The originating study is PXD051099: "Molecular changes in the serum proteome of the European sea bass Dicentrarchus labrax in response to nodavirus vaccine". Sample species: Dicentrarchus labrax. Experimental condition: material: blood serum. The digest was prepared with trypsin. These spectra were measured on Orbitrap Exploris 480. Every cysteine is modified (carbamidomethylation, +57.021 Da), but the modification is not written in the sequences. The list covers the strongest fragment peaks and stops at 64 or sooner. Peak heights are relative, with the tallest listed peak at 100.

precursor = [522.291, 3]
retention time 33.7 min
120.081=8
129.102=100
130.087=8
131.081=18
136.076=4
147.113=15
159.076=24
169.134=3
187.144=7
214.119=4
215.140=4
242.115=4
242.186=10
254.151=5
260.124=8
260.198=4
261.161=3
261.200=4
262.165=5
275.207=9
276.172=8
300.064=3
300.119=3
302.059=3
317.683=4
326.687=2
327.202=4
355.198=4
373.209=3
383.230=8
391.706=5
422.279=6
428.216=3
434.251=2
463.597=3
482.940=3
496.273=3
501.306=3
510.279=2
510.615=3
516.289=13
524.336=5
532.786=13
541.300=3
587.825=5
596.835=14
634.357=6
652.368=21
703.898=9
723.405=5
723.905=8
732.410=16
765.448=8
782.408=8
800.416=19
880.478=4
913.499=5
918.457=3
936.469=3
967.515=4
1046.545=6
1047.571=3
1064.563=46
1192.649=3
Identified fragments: 147.113 y1, 275.207 y2, 422.279 y3, 262.165 y4²⁺, 652.368 y5, 326.687 y5²⁺, 765.448 y6, 383.230 y6²⁺, 880.478 y7, 967.515 y8, 1064.563 y9, 532.786 y9²⁺, 1192.649 y10, 596.835 y10²⁺, 703.898 y12²⁺, 732.410 y13²⁺, 159.076 b2, 260.124 b3, 373.209 b4, 501.306 b5, 800.416 b8, 913.499 b9, 129.102 y1-H2O, 130.087 y1-NH3, 634.357 y5-H2O, 317.683 y5-H2O²⁺, 1046.545 y9-H2O, 587.825 y10-H2O²⁺, 723.405 y13-H2O²⁺, 242.115 b3-H2O, 355.198 b4-H2O, 782.408 b8-H2O, 391.706 b8-H2O²⁺, 131.081 a2, 516.289 precursor-H2O³⁺, 187.144 internal TL-CO, 215.140 internal TL, 242.186 internal LK, 276.172 internal FK, 300.119 internal PSD, 428.216 internal KPSD, 120.081 imm. F, 723.905 y13-H2O²⁺ iso1
Candidate peptides:
1. TGTLKPSDLETFKK (confident)
Theoretical neutral mass: 1563.8508 Da
Explained intensity: 87%
Species: Dicentrarchus labrax